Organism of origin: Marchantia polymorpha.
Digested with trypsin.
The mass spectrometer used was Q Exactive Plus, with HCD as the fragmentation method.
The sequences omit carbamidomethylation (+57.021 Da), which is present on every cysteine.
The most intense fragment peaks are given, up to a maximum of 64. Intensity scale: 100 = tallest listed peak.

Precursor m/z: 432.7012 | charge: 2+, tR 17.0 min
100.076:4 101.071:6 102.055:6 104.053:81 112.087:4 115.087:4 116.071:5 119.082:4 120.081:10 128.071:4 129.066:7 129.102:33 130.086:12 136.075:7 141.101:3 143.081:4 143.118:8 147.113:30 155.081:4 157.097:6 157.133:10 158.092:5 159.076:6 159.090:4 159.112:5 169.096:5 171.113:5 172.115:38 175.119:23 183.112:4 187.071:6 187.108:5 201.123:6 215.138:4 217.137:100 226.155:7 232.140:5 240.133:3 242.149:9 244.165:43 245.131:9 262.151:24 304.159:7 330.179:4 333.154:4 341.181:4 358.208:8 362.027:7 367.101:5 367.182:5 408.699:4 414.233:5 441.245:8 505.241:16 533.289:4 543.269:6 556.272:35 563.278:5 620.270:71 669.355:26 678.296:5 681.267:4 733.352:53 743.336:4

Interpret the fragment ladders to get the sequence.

Precursor m/z 432.7012 at 2+ works out to 863.388 Da neutral mass.

y ions: C-terminus first, starting mass water plus a proton (19.018):
y1 147.113: +128.095 = K
y2 244.165: +97.052 = P
y3 358.208: +114.043 = N
y4 505.241: +147.033 = M(+15.99)
y5 620.270: +115.029 = D
y6 733.352: +113.082 = L/I
Intact peptide (MH+) less the final y ion: 131.04 = M

We match the spectrum to MLDM(ox)NPK, calculated mass 863.388 Da. The masses do not tell L from I, so that choice is not read from the ladders.

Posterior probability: 99%
Ions assigned: 104.053: immonium M, 129.102: y_1-18, 130.086: y_1-17, 147.113: y_1, 217.137: a_2, 226.155: y_2-18, 244.165: y_2, 245.131: b_2, 341.181: y_3-17, 358.208: y_3, 367.182: y_6^2, 441.245: y_4-64, 505.241: y_4, 556.272: y_5-64, 620.270: y_5, 669.355: y_6-64, 733.352: y_6